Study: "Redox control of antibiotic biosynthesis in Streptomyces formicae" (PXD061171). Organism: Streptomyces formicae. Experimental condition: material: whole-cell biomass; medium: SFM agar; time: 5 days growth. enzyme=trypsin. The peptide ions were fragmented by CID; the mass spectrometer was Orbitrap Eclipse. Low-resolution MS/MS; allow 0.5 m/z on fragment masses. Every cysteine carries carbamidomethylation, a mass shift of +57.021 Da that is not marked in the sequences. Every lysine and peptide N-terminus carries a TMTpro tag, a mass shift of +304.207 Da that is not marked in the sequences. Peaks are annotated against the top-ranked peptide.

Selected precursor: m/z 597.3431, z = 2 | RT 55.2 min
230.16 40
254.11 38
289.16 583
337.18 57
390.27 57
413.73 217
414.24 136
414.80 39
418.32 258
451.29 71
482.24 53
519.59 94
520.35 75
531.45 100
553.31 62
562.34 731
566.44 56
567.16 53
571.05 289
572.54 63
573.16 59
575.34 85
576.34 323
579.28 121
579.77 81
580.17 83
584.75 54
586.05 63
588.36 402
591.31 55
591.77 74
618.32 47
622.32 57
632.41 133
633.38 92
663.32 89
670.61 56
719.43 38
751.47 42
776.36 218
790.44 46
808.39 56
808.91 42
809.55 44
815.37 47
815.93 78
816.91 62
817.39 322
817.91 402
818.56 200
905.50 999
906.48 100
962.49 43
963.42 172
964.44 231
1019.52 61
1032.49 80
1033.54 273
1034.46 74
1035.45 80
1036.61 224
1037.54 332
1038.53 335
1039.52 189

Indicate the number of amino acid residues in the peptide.
9 amino acid residues.

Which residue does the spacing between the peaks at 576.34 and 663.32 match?
The gap amounts to 86.98; the matching residue is serine (S) at residue mass 87.03.

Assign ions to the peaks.
y3 289.16; a1 390.27; b1 418.32; b2 531.45; y6 576.34; parent-H2O++ 588.36; b3 618.32; y7 663.32; b4 719.43; y8 776.36; b5 790.44; b6 905.50; b6 isotope 906.48; b7 962.49; b8 1019.52

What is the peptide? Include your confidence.
ILSTADGGR
ID confidence: 99%

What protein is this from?
Putative oxidoreductase (Putative secreted protein) (KY5_7082, A0A291QJV4), residues 177 to 185.

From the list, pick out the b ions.
b1, b2, b3, b4, b5, b6, b7 and b8.

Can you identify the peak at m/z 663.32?
m/z: 663.32 | Ion: y7 | Description: the last 7 residues (STADGGR), charge 1+